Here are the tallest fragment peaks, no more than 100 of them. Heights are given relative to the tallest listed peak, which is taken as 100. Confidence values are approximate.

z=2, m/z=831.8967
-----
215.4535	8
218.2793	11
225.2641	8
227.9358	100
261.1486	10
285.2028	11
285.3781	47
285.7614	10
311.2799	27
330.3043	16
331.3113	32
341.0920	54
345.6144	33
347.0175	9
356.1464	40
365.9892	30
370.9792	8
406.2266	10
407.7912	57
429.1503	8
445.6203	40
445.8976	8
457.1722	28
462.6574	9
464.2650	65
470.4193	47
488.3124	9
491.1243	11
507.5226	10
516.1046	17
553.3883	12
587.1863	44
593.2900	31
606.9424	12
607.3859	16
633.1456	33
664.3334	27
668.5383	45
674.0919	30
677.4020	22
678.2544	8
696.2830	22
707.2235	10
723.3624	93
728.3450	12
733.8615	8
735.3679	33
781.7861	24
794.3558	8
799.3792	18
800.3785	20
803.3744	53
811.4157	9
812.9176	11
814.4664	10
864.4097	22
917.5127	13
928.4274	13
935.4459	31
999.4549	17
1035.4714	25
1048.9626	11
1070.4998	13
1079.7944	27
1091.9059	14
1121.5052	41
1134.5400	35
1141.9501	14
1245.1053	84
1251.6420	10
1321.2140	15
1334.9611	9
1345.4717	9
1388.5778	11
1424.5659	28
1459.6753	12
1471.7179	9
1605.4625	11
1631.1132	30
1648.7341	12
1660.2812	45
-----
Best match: IVQ[Deamidated]AEGEAEAAEM[Oxidation]LGK [0.75]
Marked peaks: 593.2900 [y5] | 664.3334 [y6] | 735.3679 [y7] | 864.4097 [y8] | 935.4459 [y9] | 1121.5052 [y11] | 728.3450 [b7] | 799.3792 [b8] | 928.4274 [b9] | 999.4549 [b10] | 1070.4998 [b11] | 1459.6753 [b14]

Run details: The material is from Bombyx mori. Proteogenomic reannotation of the silkworm genome using about 9.8 million mass spectra pooled from earlier proteomics analyses of many silkworm tissues (silk glands, gonads, head, brain, endocrine glands, hemolymph, fat body, embryo) of domestic silkworm and posterior silk gland of wild silkworm. Spectra were searched to find new genes, splice variants and corrected gene models. Proteins extracted, separated by SDS-PAGE, in-gel digested; peptides analysed by shotgun nanoflow LC-MS/MS on an Ettan MDLC system coupled to an LTQ-Orbitrap. The enzyme used for digestion was trypsin. What were the spectra measured on? LTQ Orbitrap.